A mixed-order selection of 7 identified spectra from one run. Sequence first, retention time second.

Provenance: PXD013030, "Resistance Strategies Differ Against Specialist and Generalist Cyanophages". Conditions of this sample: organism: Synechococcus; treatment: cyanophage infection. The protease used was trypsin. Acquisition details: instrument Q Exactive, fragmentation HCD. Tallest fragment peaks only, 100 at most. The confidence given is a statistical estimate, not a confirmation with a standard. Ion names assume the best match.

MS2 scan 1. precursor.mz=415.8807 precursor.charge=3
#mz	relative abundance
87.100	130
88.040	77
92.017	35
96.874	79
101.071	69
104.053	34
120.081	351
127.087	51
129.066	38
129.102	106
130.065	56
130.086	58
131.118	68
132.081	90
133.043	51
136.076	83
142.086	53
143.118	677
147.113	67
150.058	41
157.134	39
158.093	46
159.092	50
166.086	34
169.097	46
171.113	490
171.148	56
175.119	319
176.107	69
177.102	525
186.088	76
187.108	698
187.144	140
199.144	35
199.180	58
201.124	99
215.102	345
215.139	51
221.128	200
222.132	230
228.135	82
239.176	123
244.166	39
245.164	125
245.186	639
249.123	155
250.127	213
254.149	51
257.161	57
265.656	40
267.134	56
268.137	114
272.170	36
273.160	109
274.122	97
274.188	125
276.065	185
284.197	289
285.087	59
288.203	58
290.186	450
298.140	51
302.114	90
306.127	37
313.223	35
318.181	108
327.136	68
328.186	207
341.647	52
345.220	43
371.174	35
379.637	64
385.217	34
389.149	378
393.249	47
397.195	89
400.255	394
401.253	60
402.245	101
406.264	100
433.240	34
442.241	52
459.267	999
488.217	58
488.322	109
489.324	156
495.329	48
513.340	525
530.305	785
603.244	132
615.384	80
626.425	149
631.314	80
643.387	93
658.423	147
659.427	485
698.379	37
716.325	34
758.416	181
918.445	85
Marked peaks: 88.040 is a1; 101.071 is Q immonium; 133.043 is C(cam) immonium; 158.093 is y1-NH3; 175.119 is y1; 187.108 is a2; 215.102 is b2; 257.161 is y2-NH3; 265.656 is y5 2+; 274.188 is y2; 328.186 is b3; 385.217 is y3-NH3; 389.149 is int IC(+57.02)D; 402.245 is y3; 442.241 is y4-NH3; 459.267 is y4; 488.217 is b4; 530.305 is y5; 603.244 is b5; 643.387 is y6; 716.325 is b6; 758.416 is y7; 918.445 is y8
Possible sequences:
  DVIC(+57.02)DLAGQVR - 99%
Elution time: 149.5 minutes

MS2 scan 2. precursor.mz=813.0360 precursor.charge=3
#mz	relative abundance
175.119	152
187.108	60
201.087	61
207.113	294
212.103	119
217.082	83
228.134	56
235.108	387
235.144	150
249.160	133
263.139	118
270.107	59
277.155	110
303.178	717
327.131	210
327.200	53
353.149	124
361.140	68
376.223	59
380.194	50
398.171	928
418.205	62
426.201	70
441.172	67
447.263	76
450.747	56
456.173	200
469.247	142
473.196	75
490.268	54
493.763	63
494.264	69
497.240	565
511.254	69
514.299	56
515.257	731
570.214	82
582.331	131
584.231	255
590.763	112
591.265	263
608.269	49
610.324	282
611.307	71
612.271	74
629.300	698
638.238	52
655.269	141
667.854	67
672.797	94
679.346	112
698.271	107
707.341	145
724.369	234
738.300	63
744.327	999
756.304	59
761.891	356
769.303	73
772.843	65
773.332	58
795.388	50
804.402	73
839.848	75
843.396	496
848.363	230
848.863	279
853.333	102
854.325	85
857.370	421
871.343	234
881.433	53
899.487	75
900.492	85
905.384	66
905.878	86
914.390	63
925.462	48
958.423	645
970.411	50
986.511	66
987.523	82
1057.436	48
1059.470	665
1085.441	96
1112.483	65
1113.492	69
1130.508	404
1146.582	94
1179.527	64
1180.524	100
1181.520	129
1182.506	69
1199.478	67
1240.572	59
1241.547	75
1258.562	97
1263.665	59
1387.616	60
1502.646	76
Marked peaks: 175.119 is y1; 207.113 is a2; 212.103 is int NP; 217.082 is int TD; 228.134 is int LN; 235.108 is b2; 235.144 is int YV-CO; 263.139 is int YV; 303.178 is y2; 327.131 is int PND; 376.223 is int YVL; 398.171 is b3; 418.205 is y3; 426.201 is int YYV; 441.172 is int NPND; 456.173 is int PNDE; 469.247 is a4; 490.268 is int YVLN; 497.240 is b4; 515.257 is y4; 582.331 is a5; 584.231 is int PNDEQ; 610.324 is b5; 612.271 is y5-NH3; 629.300 is y5; 655.269 is int PNDEQA; 707.341 is b6-NH3; 724.369 is b6; 744.327 is y6; 843.396 is y7; 848.363 is y15-H2O 2+; 848.863 is y15-NH3 2+; 857.370 is y15 2+; 905.384 is y16-H2O 2+; 905.878 is y16-NH3 2+; 914.390 is y16 2+; 958.423 is y8; 1059.470 is y9; 1130.508 is y10; 1179.527 is b10; 1241.547 is y11-NH3; 1258.562 is y11; 1387.616 is y12; 1502.646 is y13
Possible sequences:
  AYYVLNPNDEQATDVDNPDQR - 99%
Elution time: 136.6 minutes

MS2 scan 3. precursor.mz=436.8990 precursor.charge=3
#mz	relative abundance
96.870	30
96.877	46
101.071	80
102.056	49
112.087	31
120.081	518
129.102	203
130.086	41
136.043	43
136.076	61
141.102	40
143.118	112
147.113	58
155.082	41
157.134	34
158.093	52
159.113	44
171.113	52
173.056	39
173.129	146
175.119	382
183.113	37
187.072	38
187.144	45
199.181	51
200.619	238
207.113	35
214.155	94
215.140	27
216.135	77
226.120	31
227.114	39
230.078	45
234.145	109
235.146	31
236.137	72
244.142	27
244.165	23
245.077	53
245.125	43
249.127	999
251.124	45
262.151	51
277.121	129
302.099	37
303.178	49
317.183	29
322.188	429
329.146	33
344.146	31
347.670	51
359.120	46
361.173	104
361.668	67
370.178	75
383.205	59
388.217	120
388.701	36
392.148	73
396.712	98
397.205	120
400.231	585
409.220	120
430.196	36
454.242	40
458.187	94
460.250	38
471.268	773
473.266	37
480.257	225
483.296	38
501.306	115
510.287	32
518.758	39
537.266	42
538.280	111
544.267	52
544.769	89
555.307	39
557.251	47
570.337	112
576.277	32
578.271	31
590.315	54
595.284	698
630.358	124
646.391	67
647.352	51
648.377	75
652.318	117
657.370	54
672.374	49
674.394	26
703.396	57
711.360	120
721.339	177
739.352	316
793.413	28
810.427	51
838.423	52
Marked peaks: 101.071 is Q immonium; 112.087 is R-NH3 immonium; 120.081 is F immonium; 158.093 is y1-NH3; 175.119 is y1; 200.619 is y3 2+; 227.114 is b2-NH3; 236.137 is y4 2+; 244.142 is b2; 303.178 is y2; 361.173 is b6-H2O 2+; 361.668 is b6-NH3 2+; 370.178 is b6 2+; 383.205 is y3-NH3; 400.231 is y3; 454.242 is y4-NH3; 471.268 is y4; 538.280 is b4; 570.337 is y5; 652.318 is b5; 657.370 is y6; 711.360 is a6; 721.339 is b6-H2O; 739.352 is b6; 810.427 is a7; 838.423 is b7
Possible sequences:
  SRFFNSVAPQR - 99%
Elution time: 91.6 minutes

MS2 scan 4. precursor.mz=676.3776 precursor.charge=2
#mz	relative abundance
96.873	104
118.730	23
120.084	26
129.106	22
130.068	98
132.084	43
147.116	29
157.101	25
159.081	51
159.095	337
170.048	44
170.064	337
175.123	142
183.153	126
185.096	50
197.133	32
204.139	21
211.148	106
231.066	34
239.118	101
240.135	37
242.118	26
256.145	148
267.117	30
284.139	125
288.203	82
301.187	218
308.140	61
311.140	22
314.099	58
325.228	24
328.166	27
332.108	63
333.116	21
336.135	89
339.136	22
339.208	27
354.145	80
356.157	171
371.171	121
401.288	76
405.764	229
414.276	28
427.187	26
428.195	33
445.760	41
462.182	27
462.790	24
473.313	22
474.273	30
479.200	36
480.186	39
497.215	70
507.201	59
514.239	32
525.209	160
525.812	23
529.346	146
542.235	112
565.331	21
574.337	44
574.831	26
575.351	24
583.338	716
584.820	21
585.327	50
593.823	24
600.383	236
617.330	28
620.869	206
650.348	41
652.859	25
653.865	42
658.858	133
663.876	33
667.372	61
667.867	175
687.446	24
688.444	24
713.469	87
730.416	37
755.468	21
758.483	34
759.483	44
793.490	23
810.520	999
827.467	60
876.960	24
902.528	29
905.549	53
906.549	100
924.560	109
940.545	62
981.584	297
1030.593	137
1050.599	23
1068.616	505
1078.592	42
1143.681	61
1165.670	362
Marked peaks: 256.145 is a2; 284.139 is b2; 288.203 is y2; 356.157 is int PSGN; 371.171 is b3; 401.288 is y3; 405.764 is y7 2+; 428.195 is b4; 514.239 is a5; 525.209 is b5-NH3; 529.346 is y4; 542.235 is b5; 574.337 is y11-H2O 2+; 574.831 is y11-NH3 2+; 583.338 is y11 2+; 600.383 is y5; 667.372 is precursor-H2O 2+; 667.867 is precursor-NH3 2+; 713.469 is y6; 793.490 is y7-NH3; 810.520 is y7; 924.560 is y8; 981.584 is y9; 1050.599 is y10-H2O; 1068.616 is y10; 1165.670 is y11
Possible sequences:
  WPSGNPLAQILR - 99%
Elution time: 202.7 minutes

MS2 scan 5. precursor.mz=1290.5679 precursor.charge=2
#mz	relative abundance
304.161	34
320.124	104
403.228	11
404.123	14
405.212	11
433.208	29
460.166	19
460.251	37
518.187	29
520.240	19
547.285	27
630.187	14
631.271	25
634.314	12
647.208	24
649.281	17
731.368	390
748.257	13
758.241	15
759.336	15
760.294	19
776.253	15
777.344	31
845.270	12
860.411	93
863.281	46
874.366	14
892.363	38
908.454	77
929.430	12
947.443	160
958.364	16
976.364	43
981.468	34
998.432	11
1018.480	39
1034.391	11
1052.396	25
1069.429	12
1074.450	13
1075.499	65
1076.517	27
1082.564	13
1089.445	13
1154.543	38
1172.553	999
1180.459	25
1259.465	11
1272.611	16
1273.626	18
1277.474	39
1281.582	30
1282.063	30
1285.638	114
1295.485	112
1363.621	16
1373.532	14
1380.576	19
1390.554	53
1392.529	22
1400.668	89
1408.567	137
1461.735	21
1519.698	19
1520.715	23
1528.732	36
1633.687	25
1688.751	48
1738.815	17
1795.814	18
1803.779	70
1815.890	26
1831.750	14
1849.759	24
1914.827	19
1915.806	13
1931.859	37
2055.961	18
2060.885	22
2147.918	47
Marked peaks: 304.161 is y2; 320.124 is b3; 403.228 is y3; 404.123 is int QDC(+57.02); 405.212 is a4; 433.208 is b4; 460.166 is int SEQD; 460.251 is y4; 520.240 is b5; 547.285 is y5; 631.271 is b6-H2O; 634.314 is y6; 649.281 is b6; 731.368 is y7; 759.336 is b7-H2O; 777.344 is b7; 860.411 is y8; 874.366 is b8-H2O; 892.363 is b8; 929.430 is y9-H2O; 947.443 is y9; 1018.480 is y10; 1034.391 is b9-H2O; 1052.396 is b9; 1074.450 is y20 2+; 1075.499 is y11; 1154.543 is y12-H2O; 1172.553 is y12; 1180.459 is b10; 1277.474 is b11-H2O; 1285.638 is y13; 1295.485 is b11; 1380.576 is a12; 1390.554 is b12-H2O; 1400.668 is y14; 1408.567 is b12; 1528.732 is y15; 1633.687 is b15; 1688.751 is y16; 1803.779 is y17; 1831.750 is b17-H2O; 1849.759 is b17; 1914.827 is y18-NH3; 1931.859 is y18; 2060.885 is y19; 2147.918 is y20
Possible sequences:
  DGFISEQDC(+57.02)QDLPGASEPSSGVER - 99%
Elution time: 143.6 minutes

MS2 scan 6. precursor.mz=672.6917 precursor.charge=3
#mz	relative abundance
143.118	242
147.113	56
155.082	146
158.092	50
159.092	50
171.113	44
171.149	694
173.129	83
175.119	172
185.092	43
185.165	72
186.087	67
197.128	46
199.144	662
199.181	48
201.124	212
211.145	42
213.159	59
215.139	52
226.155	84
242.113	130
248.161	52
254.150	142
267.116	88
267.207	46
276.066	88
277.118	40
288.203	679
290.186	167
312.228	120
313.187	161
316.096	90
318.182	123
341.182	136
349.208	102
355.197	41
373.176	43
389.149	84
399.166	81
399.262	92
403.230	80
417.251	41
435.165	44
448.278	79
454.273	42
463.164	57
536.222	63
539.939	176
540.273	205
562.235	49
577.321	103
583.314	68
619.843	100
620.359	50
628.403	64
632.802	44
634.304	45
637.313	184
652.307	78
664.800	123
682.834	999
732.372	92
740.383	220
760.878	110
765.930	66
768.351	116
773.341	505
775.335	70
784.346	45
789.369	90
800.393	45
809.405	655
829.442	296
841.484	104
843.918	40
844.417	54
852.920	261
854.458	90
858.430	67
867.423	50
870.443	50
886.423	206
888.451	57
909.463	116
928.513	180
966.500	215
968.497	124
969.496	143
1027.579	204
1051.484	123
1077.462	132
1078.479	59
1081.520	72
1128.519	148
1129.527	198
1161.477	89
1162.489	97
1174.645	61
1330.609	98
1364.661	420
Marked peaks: 155.082 is int PG; 158.092 is y1-NH3; 159.092 is W immonium; 171.149 is a2; 173.129 is int IS-CO; 175.119 is y1; 185.092 is int SP; 185.165 is int VI-CO; 197.128 is int VP; 199.144 is b2; 201.124 is int IS; 213.159 is int VI; 215.139 is int TL; 242.113 is int SPG; 254.150 is int PGV; 288.203 is y2; 312.228 is b3; 341.182 is int SPGV; 355.197 is int ISPG; 399.166 is int PWD; 399.262 is b4; 403.230 is y3; 536.222 is int PWDH; 634.304 is y10 2+; 652.307 is int PGVPWD; 682.834 is y11 2+; 732.372 is y12 2+; 760.878 is y13 2+; 800.393 is y14-H2O 2+; 809.405 is y14 2+; 829.442 is y7; 843.918 is y15-H2O 2+; 844.417 is y15-H2O 2+ 13C; 852.920 is y15 2+; 909.463 is y16 2+; 966.500 is y8; 1081.520 is y9; 1364.661 is y11
Possible sequences:
  VVISPGVPWDHPTLDDLR - 99%
Elution time: 176.8 minutes

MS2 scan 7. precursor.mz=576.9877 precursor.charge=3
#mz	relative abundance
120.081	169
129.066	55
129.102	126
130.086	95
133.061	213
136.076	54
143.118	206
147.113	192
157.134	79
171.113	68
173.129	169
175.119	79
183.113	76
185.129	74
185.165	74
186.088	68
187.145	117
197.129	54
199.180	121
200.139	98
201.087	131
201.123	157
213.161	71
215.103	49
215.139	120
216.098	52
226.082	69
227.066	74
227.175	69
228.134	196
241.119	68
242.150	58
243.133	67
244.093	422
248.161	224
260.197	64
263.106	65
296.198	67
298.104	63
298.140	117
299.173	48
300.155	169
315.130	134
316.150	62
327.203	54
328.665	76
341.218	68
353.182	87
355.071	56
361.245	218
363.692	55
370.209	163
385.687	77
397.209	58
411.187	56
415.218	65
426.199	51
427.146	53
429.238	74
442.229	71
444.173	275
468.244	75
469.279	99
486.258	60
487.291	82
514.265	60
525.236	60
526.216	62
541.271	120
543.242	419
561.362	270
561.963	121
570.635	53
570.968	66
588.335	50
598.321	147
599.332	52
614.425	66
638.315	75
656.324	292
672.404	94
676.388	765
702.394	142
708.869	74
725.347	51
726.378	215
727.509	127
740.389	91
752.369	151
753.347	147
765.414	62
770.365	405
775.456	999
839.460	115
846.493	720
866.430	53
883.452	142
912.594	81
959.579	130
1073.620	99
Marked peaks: 129.102 is y1-H2O; 130.086 is y1-NH3; 143.118 is int AV-CO; 147.113 is y1; 157.134 is int LA-CO; 171.113 is int AV; 173.129 is int SI-CO; 183.113 is int SI-H2O; 185.129 is int LA; 185.165 is int VL-CO; 187.145 is int IT-CO; 197.129 is int IT-H2O; 199.180 is int II-CO; 200.139 is int LN-CO; 201.087 is int AE; 201.123 is int SI; 213.161 is int VL; 215.103 is int VD; 215.139 is int IT; 216.098 is a2; 226.082 is b2-H2O; 227.066 is b2-NH3; 227.175 is int II; 228.134 is int LN; 244.093 is b2; 248.161 is y2; 298.104 is b3-NH3; 298.140 is int DSI-H2O; 299.173 is int NLA; 300.155 is int AEV; 315.130 is b3; 316.150 is int DSI; 327.203 is int VLN; 341.218 is int LNL; 361.245 is y3; 415.218 is int VDSI; 427.146 is b4-NH3; 429.238 is int DSII; 444.173 is b4; 525.236 is b5-H2O; 526.216 is b5-NH3; 543.242 is b5; 561.362 is y5; 638.315 is b6-H2O; 656.324 is b6; 676.388 is y6; 753.347 is b7-NH3; 770.365 is b7; 775.456 is y7; 846.493 is y8; 866.430 is b8-NH3; 883.452 is b8; 959.579 is y9; 1073.620 is y10
Possible sequences:
  DQAEVLNLAVDSIITK - 99%
Elution time: 221.2 minutes